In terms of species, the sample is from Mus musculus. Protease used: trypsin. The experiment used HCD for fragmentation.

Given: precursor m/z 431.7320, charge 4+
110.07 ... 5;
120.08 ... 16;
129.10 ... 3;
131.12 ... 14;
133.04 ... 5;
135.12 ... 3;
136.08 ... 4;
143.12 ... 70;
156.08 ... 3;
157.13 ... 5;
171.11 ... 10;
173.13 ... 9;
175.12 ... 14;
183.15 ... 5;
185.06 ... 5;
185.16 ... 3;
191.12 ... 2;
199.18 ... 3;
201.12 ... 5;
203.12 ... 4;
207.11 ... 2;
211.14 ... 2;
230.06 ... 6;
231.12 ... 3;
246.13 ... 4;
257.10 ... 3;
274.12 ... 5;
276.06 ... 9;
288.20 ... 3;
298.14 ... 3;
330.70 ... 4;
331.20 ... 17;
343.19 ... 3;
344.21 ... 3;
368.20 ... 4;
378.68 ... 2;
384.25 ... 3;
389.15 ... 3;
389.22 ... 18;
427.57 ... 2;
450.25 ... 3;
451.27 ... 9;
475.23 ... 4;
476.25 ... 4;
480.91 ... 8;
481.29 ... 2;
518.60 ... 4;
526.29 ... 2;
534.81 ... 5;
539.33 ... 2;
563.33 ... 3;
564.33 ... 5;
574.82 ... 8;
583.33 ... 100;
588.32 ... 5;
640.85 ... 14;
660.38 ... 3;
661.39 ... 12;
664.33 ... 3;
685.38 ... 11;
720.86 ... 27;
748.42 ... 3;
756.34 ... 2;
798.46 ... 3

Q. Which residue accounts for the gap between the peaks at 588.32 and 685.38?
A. The interval measures 97.06 and matches proline (P), residue mass 97.05.

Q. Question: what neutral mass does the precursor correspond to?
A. Neutral mass: 1722.899 Da; formula: (m/z − 1.00728) × 4.

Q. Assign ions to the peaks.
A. 110.07 is immonium H, 133.04 is immonium C(cam), 136.08 is immonium Y, 143.12 is a2, 171.11 is b2, 175.12 is y1, 183.15 is int(LP-CO), 211.14 is int(LP), 246.13 is int(LC[Carbamidomethyl]-CO), 274.12 is int(LC[Carbamidomethyl]), 276.06 is int(C[Carbamidomethyl]D), 288.20 is y2, 343.19 is y5++, 368.20 is int(PNR), 389.15 is int(LC[Carbamidomethyl]D), 389.22 is y9+++, 427.57 is y10+++, 451.27 is y3, 480.91 is y11+++, 481.29 is int(PNRL), 518.60 is y12+++, 526.29 is y8-NH3++, 534.81 is y8++, 574.82 is y9-NH3++, 583.33 is y9++, 588.32 is y4, 640.85 is y10++, 685.38 is y5, 720.86 is y11++, 798.46 is y6

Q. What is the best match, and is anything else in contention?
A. GLLC[Carbamidomethyl]DPNRLPHYLR
Reliability: 99%

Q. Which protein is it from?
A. Melanotransferrin (Meltf, Q9R0R1), residues 354 to 367.